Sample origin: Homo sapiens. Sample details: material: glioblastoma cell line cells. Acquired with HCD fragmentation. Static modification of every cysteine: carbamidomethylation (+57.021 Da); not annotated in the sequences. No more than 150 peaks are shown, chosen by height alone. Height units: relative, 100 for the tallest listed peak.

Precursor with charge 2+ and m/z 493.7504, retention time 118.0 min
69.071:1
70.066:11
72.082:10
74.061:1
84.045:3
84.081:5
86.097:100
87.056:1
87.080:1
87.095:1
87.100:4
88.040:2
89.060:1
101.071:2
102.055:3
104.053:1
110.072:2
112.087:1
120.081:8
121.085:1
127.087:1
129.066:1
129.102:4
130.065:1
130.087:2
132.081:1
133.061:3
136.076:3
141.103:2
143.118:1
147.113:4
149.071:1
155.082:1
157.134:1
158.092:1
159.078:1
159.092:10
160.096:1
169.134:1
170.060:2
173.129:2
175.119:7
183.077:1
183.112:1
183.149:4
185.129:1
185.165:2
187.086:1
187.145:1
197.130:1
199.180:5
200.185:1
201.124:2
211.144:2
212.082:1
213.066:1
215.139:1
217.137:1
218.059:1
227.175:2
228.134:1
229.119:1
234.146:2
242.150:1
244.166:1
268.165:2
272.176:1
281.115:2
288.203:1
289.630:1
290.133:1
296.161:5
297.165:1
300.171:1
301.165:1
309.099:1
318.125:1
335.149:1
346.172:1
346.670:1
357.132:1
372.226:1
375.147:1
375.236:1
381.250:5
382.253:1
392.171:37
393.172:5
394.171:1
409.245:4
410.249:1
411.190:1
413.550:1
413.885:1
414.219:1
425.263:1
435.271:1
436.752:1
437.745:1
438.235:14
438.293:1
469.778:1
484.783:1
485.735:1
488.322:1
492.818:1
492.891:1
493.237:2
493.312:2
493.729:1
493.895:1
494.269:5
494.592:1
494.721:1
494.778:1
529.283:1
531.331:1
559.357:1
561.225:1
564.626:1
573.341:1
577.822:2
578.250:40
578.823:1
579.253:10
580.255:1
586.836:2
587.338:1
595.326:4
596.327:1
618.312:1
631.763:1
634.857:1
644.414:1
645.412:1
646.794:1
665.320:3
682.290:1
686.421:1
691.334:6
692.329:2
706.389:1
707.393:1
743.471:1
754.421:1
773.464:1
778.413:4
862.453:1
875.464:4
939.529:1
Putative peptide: (pyro)-QALLWGCR 98%
Monoisotopic mass: 985.4804 Da
Organism: Homo sapiens
Peak annotations:
y1+ 175.119
y2+ 335.149
y3+ 392.171
y4+ 578.250
y4++ 289.630
y5+ 691.334
y5++ 346.172
y7+ 875.464
y7++ 438.235
b2+ 183.077
b3+ 296.161
b4+ 409.245
b5+ 595.326
y1-NH3+ 158.092
y2-NH3+ 318.125
y3-NH3+ 375.147
y4-NH3+ 561.225
y4-NH3++ 281.115
a1+ 84.045
a2+ 155.082
a3+ 268.165
a4+ 381.250
internal AL-CO 157.134
internal AL 185.129
internal LL-CO 199.180
internal GC 218.059
internal LL 227.175
internal LW-CO 272.176
internal LW 300.171
Imm-L/I 86.097
Imm-Q 101.071
Imm-R-NH3 112.087
Imm-W 159.092
Imm-W isotope 160.096
internal LL-CO isotope 200.185
y4++ isotope 290.133
b3+ isotope 297.165
y5++ isotope 346.670
a4+ isotope 382.253
y3+ isotope 393.172
b4+ isotope 410.249
y4+ isotope 579.253
y4+ 2nd isotope 580.255
b5+ isotope 596.327